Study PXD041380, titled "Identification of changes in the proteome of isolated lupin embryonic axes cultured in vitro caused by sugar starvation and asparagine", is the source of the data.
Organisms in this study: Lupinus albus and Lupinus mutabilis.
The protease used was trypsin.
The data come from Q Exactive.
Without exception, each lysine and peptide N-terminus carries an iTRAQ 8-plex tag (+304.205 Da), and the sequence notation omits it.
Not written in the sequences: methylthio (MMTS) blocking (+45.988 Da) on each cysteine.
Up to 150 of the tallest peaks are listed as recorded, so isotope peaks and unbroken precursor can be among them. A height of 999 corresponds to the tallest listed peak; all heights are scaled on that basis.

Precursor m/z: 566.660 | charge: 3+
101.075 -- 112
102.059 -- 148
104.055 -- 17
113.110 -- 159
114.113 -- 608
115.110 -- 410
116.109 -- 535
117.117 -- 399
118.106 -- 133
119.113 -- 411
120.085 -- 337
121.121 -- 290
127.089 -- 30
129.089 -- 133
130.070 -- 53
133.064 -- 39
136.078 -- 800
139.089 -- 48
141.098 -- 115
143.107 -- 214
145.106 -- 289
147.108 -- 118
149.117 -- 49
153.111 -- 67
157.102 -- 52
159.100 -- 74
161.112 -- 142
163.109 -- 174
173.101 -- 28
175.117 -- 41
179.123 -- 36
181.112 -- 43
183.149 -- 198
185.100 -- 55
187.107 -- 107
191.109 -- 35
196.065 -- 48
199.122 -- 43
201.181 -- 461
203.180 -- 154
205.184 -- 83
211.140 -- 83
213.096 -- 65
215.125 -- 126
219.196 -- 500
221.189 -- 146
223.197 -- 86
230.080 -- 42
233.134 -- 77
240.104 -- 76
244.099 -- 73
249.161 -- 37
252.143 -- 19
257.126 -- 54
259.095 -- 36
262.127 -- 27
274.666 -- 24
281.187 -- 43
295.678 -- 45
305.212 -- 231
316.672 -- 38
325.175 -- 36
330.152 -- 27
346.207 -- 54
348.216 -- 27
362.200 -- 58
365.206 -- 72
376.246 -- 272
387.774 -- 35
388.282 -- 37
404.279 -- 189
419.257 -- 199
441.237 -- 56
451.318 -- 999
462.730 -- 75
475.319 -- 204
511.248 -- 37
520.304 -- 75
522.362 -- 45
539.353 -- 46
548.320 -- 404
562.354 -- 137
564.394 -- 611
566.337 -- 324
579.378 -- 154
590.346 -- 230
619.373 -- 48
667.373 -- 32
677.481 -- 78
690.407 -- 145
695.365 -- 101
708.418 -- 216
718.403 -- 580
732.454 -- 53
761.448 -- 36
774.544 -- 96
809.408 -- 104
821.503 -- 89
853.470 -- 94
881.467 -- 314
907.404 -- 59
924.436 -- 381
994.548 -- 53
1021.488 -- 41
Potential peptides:
* NEFNDPILK (confidence 99%)
Mods: only the fixed ones
Elemental formula: C63[13C]14H124N18[15N]2O22
Calculated monoisotopic mass: 1696.9609 Da
Backbone bonds with an ion: 7 of 8
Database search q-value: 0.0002
Observed mass: 1696.958 Da
Order taken from the database: E2-F3
Ions assigned: 451.318 is y1; 564.394 is y2; 114.113 is tag reporter; 116.109 is tag reporter; 119.113 is tag reporter; 115.110 is tag reporter; 117.117 is tag reporter; 924.436 is b5; 121.121 is tag reporter; 305.212 is intact tag; 419.257 is b1; 113.110 is tag reporter; 118.106 is tag reporter; 809.408 is b4; 695.365 is b3; 774.544 is y4; 677.481 is y3; 520.304 is a2; 907.404 is b5-NH3; 1021.488 is b6; 387.774 is y4²⁺; 667.373 is a3